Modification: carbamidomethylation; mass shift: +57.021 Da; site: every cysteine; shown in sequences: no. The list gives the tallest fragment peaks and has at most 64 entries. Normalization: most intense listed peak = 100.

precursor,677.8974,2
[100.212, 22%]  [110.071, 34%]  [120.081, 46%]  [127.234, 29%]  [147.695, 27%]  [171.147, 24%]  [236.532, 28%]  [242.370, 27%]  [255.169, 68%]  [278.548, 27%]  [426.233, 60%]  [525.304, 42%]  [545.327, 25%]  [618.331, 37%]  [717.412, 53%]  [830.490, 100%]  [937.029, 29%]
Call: [Formyl]-LLGNVLVCVLAR (0.40)
Precursor neutral mass: 1353.780 Da
Ion assignments: 255.169: b2, 426.233: b4, 525.304: b5, 618.331: y5, 717.412: y6, 830.490: y7

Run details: Taxonomy: Homo sapiens. Experimental condition: material: wound fluid; clinical group: fingertip amputation wound; treatment: silicone finger cap. The enzyme used for digestion was trypsin. The peptides were measured on Q Exactive HF.